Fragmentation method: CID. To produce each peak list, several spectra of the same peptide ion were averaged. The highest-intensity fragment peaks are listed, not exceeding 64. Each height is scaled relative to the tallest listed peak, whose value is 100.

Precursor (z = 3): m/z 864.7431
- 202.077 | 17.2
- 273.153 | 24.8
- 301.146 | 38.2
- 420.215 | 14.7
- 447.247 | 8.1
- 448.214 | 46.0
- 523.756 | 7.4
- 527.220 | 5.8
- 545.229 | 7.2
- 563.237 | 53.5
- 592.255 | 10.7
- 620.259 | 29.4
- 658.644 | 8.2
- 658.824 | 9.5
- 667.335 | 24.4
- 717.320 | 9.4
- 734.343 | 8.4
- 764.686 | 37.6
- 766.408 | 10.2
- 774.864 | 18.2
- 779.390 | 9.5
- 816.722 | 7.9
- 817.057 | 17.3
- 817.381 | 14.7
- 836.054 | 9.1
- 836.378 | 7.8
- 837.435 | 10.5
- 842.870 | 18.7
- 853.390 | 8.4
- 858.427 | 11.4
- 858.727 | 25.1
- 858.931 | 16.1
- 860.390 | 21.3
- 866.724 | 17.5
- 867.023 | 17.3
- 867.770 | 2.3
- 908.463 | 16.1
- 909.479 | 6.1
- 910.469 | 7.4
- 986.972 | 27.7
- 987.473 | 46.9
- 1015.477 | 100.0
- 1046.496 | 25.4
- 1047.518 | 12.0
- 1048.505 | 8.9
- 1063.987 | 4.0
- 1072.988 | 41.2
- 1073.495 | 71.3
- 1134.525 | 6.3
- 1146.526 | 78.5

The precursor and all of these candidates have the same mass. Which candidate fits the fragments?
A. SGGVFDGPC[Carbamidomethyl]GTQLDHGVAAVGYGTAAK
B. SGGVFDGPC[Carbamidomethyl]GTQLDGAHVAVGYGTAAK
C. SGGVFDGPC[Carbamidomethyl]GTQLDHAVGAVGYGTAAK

A = SGGVFDGPC[Carbamidomethyl]GTQLDHGVAAVGYGTAAK.

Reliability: 99%
Assignments:
y21^2	1015.477
y23^2	1146.526
b22^2	1073.495
b6	563.237
y20^2 13C	987.473
b5	448.214
y22^2	1072.988
b4	301.146
b7	620.259
y20^2	986.972
parent-18^3	858.727
a4	273.153
y7	667.335
b17^2	842.870
y25^3 13C	817.057
b3	202.077
y10	908.463
y18^2 13C	858.931
a5	420.215
y25^3 13C2	817.381
y12-17	1047.518
y18^2	858.427
y9	837.435
y8	766.408
y16^2	779.390
y14^2	658.824
b8	717.320
y12-17 13C	1048.505
y5	447.247
y25^3	816.722
b6-18	545.229
y10 13C	909.479
y22-18^2	1063.987